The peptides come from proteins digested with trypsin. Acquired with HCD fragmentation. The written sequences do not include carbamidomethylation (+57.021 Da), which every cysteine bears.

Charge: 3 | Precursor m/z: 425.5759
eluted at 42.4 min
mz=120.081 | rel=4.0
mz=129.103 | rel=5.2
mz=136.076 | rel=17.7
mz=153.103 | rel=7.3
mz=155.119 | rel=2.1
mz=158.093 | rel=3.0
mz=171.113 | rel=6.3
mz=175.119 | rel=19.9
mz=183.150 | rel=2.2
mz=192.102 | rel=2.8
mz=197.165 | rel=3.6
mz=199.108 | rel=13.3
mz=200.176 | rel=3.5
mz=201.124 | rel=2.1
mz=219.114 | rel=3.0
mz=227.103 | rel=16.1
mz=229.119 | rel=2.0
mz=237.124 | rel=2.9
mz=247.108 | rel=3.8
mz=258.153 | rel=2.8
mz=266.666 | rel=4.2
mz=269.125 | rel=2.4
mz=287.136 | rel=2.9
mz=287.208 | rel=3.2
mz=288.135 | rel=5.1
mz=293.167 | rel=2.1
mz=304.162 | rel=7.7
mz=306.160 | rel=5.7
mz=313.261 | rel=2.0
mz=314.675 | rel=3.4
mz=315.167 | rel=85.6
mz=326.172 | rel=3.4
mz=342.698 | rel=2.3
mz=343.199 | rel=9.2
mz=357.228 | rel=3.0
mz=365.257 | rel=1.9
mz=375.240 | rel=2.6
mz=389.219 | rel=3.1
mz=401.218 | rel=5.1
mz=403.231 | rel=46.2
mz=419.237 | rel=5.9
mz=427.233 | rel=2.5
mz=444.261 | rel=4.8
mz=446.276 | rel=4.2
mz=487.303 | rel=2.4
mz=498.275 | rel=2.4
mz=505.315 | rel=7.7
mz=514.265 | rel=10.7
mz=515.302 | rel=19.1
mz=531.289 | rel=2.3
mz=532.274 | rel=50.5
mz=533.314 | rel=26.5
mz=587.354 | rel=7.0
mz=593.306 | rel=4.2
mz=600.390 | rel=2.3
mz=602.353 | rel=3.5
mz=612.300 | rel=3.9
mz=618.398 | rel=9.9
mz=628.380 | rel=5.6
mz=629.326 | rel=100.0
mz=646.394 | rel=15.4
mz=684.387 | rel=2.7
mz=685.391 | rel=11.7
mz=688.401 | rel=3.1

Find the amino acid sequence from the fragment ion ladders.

Neutral precursor mass: 1273.706 Da, from m/z 425.5759 at charge 3+.

The y series goes from the C-terminus, and its starting value is water plus a proton (19.018):
y1 175.119: +156.101 = R
y2 304.162: +129.043 = E
y3 403.231: +99.069 = V
y4 532.274: +129.043 = possibly E
y5 629.326: +97.052 = P
Intact peptide (MH+) less the final y ion: 645.39 = unidentified residues

b fragments, read from the N-terminus, starting with one proton (1.007):
b(n) 375.240: +374.233 = unidentified residues
b(n) 446.276: +71.036 = A
b(n) 533.314: +87.038 = S
b(n) 646.394: +113.080 = L/I

That gives [374.233]ASLP[129.043]VER; these steps do not settle the rest. Read L as L or I.

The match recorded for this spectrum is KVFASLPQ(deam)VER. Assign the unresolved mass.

- KVF: calculated 374.232, observed 374.233
- Q(deam): calculated 129.043, observed 129.043
The whole peptide comes to 1273.703 Da, against 1273.706 measured.

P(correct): 99%
Annotated peaks:
- y5, 629.326
- y5(2+), 315.167
- y4, 532.274
- y3, 403.231
- b5, 533.314
- y1, 175.119
- b5-H2O, 515.302
- int(PQ(deam)), 227.103
- b6, 646.394
- int(PQ(deam)-CO), 199.108
- y4-H2O, 514.265
- a6, 618.398
- a5, 505.315
- y2, 304.162
- y5-H2O(2+), 306.160
- b6-H2O, 628.380
- b4, 446.276
- immonium F, 120.081
- y5-NH3, 612.300
- a2, 200.176
- int(PQ(deam)V), 326.172
- y1-NH3, 158.093
- b3-H2O, 357.228
- int(FA), 219.114
- y2-NH3, 287.136
- b5-H2O(2+), 258.153
- b3, 375.240
- int(SL), 201.124
- int(Q(deam)V), 229.119